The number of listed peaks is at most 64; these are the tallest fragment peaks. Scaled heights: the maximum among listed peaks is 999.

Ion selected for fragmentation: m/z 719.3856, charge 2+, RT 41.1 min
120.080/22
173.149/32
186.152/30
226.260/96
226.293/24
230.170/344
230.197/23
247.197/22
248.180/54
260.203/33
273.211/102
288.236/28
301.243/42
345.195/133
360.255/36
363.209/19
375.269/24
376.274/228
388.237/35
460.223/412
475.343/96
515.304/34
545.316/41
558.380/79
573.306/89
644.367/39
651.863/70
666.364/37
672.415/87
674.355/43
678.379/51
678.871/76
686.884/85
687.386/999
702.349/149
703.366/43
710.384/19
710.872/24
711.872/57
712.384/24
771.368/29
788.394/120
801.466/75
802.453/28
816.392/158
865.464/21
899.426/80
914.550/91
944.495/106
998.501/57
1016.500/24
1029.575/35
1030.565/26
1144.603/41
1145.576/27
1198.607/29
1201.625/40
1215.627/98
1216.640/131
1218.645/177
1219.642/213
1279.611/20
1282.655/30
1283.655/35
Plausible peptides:
  [+229.1629]-DDIENM[+15.9949]VK[+229.1629] (very strong, 99%)
Error: -1.4 ppm; Bond coverage: 7 of 7; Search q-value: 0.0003; Organism: Homo sapiens
Assigned peaks: cleaved tag 230.170, b1 345.195, y1 376.274, b2 460.223, y2 475.343, a3 545.316, y3-CH4SO 558.380, b3 573.306, a4 674.355, p-CH4SO²⁺ 687.386, b4 702.349, p-H2O²⁺ 710.384, p-NH3²⁺ 710.872, a5 788.394, y5-CH4SO 801.466, b5 816.392, y5 865.464, b6-CH4SO 899.426, y6-CH4SO 914.550, b7-CH4SO 998.501, y7-CH4SO 1029.575

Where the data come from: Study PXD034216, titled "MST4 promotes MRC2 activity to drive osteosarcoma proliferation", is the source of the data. Sample source (organism): Homo sapiens. Conditions of this sample: strain: SaOS-2; material: osteosarcoma cells; tmt mix: MST4 overexpression and empty vector control, three replicates each. Digestion enzyme: trypsin. Peptides were fragmented with HCD and the spectra were recorded on Orbitrap Fusion.